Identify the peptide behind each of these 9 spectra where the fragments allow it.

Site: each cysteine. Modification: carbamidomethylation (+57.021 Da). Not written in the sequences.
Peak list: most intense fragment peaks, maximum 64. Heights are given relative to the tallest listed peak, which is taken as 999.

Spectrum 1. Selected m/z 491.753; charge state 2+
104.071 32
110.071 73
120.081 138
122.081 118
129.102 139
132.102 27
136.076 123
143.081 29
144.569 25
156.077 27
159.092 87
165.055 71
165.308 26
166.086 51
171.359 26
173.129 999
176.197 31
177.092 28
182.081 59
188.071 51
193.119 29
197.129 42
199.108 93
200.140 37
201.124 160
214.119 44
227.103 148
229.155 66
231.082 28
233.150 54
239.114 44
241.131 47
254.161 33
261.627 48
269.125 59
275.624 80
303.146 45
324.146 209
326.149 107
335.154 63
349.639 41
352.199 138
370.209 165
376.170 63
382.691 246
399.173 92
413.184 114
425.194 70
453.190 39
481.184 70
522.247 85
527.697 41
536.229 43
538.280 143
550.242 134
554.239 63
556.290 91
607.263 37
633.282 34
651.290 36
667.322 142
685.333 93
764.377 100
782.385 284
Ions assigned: 173.129 a2; 782.385 y6; 382.691 y6-H2O^2+; 324.146 int WH; 370.209 y3; 201.124 b2; 227.103 int PE; 538.280 y4-H2O; 667.322 y5-H2O; 352.199 y3-H2O; 550.242 int PEWH; 413.184 int PEW; 764.377 y6-H2O; 199.108 int PE-CO; 685.333 y5; 556.290 y4; 159.092 imm(W); 110.071 imm(H); 425.194 int WHT; 554.239 int EWHT; 233.150 y2; 239.114 int HT; 453.190 int EWH; 651.290 int PEWHT; 132.102 y1
Match: SLPEWHTL
Reliability: 98%
PTMs: none
Chemical formula: C46H67N11O13
Precursor neutral mass: 981.491 Da
Order not shown by the fragments: S1-L2

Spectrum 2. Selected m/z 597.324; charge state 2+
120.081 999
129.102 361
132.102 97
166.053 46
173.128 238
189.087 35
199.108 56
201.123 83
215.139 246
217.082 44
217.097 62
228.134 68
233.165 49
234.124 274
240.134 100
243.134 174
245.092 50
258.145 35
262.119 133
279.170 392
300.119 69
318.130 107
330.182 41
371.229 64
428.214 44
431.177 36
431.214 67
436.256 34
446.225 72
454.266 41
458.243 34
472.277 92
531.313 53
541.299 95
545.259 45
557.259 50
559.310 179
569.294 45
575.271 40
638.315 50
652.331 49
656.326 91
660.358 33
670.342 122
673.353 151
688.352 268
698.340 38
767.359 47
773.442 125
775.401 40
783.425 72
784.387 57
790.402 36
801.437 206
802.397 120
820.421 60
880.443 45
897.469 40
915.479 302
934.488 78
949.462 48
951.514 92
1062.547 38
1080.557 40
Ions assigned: 120.081 imm(F); 279.170 y2; 915.479 b8; 234.124 int NF-CO; 688.352 b6; 215.139 a2; 801.437 b7; 559.310 b5; 243.134 b2; 262.119 int NF; 773.442 a7; 670.342 b6-H2O; 318.130 int TSE; 240.134 int EK-H2O; 132.102 y1; 541.299 b5-H2O; 951.514 y8; 472.277 b4; 934.488 y8-NH3; 446.225 int EKTS; 783.425 b7-H2O; 300.119 int TSE-H2O; 228.134 int IN; 431.214 int TSEI; 371.229 b3; 531.313 a5; 217.082 int SE; 454.266 b4-H2O; 1080.557 y9; 897.469 b8-H2O; 1062.547 b9; 189.087 int TS; 258.145 int EK; 458.243 b8^2+; 660.358 a6
Match: IEKTSEINFL
Reliability: 99%
PTMs: none
Chemical formula: C54H88N12O18
Precursor neutral mass: 1192.633 Da
Order not shown by the fragments: none

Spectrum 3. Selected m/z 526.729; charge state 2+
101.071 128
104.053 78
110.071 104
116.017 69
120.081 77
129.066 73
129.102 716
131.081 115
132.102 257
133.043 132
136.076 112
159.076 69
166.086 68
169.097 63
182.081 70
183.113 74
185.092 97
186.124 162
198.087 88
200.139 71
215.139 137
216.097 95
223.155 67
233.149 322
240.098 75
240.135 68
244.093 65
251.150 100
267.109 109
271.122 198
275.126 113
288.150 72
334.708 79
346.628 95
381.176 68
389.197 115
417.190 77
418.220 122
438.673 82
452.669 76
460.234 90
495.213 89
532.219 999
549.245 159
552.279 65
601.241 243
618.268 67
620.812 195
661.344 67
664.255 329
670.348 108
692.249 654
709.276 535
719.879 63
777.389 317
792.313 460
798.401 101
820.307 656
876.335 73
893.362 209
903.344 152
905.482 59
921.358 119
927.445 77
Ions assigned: 532.219 b4; 820.307 b6; 692.249 b5; 792.313 a6; 664.255 a5; 233.149 y2; 132.102 y1; 893.362 a7; 271.122 b2-NH3; 903.344 b7-H2O; 215.139 y2-H2O; 133.043 imm(C(cam)); 101.071 imm(Q); 921.358 b7; 389.197 a3; 346.628 b5^2+; 104.053 imm(M); 417.190 b3; 452.669 b7-NH3^2+; 288.150 b2
Match: MREDCQTL
Reliability: 95%
PTMs: only the fixed ones
Chemical formula: C40H69N13O16S2
Precursor neutral mass: 1051.443 Da
Order not shown by the fragments: M1-R2

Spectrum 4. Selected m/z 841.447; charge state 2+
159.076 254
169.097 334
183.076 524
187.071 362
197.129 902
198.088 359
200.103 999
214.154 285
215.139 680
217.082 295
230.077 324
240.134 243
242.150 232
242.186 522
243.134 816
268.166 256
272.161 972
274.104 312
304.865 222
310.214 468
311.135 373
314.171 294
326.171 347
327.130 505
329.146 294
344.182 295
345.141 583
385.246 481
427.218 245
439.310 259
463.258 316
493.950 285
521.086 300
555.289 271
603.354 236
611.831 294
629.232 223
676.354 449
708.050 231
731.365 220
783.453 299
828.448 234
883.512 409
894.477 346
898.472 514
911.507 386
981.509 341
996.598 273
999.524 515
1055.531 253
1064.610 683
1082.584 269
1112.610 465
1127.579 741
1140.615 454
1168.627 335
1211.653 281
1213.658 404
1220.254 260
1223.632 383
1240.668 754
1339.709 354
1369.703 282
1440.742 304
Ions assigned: no ion series assigned
Match: unassigned
Precursor neutral mass: 1680.879 Da

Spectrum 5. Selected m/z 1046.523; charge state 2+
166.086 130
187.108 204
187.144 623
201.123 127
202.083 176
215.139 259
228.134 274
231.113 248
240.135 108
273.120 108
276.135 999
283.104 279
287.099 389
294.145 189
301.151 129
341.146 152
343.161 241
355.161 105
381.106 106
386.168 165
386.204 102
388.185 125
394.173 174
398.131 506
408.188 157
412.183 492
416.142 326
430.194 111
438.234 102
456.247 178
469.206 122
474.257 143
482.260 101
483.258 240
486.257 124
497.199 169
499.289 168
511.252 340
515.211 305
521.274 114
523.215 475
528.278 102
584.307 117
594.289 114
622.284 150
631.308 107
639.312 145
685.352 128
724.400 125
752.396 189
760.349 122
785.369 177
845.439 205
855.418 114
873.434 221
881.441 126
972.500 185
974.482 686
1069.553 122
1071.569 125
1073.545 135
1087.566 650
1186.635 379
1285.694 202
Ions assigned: no ion series assigned
Match: no confident match
Precursor neutral mass: 2091.031 Da

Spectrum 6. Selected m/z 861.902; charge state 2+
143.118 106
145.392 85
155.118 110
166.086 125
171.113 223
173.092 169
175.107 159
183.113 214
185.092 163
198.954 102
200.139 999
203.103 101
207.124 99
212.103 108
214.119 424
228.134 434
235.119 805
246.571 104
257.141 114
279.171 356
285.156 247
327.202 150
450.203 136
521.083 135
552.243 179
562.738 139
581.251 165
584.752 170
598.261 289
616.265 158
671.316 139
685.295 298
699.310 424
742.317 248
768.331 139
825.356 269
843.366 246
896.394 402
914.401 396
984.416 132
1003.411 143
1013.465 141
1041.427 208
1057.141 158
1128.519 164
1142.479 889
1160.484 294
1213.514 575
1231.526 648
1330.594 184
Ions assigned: 1142.479 b11-H2O; 1231.526 b12; 1213.514 b12-H2O; 699.310 b6; 279.171 y2; 685.295 int PHFSES; 1160.484 b11; 598.261 int PHFSE; 285.156 int AVN; 1041.427 b10-H2O; 1330.594 b13; 552.243 b5; 185.092 b2-H2O; 175.107 a2; 616.265 b12^2+; 327.202 int VNL; 671.316 a6; 768.331 b7-H2O; 984.416 b9-H2O; 166.086 y1; 203.103 b2
Match: TTDPHFSESGTAVNLF
Reliability: 99%
PTMs: none
Chemical formula: C76H111N19O27
Precursor neutral mass: 1721.789 Da
Order not shown by the fragments: D3-H5, S7-T11

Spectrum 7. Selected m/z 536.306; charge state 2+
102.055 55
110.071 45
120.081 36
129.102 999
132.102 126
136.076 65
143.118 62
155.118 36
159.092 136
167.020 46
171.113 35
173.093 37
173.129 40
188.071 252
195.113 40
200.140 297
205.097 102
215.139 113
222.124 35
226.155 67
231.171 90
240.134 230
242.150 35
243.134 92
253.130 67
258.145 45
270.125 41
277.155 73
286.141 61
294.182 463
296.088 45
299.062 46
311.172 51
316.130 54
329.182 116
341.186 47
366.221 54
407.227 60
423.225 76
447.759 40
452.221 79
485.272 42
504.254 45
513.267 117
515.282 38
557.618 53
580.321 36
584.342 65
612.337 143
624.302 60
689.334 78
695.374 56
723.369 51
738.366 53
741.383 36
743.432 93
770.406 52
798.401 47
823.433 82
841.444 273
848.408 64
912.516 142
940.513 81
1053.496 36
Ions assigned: 200.140 b2; 841.444 b8; 612.337 int PKDTAV; 912.516 a9; 132.102 y1; 513.267 int PKDTA; 329.182 b3; 743.432 y7; 231.171 y2; 823.433 b8-H2O; 940.513 b9; 102.055 imm(E); 770.406 b7; 311.172 b3-H2O
Match: AKEPKDTAVL
Reliability: 90%
PTMs: none
Chemical formula: C47H82N12O16
Precursor neutral mass: 1070.597 Da
Order not shown by the fragments: A1-K2, P4-T7

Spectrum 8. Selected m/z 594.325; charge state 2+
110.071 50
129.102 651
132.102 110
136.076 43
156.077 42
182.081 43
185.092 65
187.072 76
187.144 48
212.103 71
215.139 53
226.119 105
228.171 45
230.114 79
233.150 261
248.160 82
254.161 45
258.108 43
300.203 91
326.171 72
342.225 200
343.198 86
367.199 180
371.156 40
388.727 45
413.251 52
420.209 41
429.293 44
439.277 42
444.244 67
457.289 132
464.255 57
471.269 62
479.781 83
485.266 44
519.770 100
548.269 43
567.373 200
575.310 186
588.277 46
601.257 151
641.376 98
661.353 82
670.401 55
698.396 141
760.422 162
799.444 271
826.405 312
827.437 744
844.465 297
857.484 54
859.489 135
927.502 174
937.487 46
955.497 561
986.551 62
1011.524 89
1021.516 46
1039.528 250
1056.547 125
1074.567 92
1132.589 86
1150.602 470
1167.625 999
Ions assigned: 827.437 b8; 955.497 b9; 799.444 a8; 233.150 y2; 1039.528 b10-NH3; 927.502 a9; 698.396 b7; 457.289 b4; 1056.547 b10; 132.102 y1; 519.770 b10-H2O^2+; 641.376 b6; 343.198 y3-H2O; 670.401 a7; 215.139 y2-H2O; 937.487 b9-H2O; 429.293 a4; 439.277 b4-H2O; 371.156 int PSGE
Match: KRTAPSGEQTL
Reliability: 95%
PTMs: none
Chemical formula: C49H86N16O18
Precursor neutral mass: 1186.635 Da
Order not shown by the fragments: K1-A4, P5-S6

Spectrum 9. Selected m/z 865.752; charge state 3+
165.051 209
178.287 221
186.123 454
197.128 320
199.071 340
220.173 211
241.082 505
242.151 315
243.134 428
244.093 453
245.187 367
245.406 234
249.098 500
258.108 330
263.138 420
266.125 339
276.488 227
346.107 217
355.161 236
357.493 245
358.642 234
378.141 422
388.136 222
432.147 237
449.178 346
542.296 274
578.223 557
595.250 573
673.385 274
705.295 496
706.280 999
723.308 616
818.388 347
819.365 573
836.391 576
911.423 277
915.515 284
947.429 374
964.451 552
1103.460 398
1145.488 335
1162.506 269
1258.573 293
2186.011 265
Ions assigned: 706.280 b6-NH3; 723.308 b6; 836.391 b7; 595.250 b5; 819.365 b7-NH3; 578.223 b5-NH3; 964.451 b8; 249.098 b2-NH3; 705.295 b6-H2O; 186.123 int GK; 244.093 int NE; 243.134 int LE; 378.141 b3-NH3; 947.429 b8-NH3; 245.187 y2; 818.388 b7-H2O; 449.178 b4-NH3; 266.125 b2; 258.108 int EQ; 242.151 int QL; 915.515 y8; 673.385 y6; 1162.506 b10-H2O; 388.136 int EEE
Match: QHEAEQLQESLEEEIEGKNEIL
Reliability: 90%
PTMs: none
Chemical formula: C109H175N29O44
Precursor neutral mass: 2594.234 Da
Order not shown by the fragments: Q1-H2, E3-E5, E9-E14, I15-E16, G17-E20

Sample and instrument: The sample originates from Caenorhabditis elegans. Protease for the digest: chymotrypsin.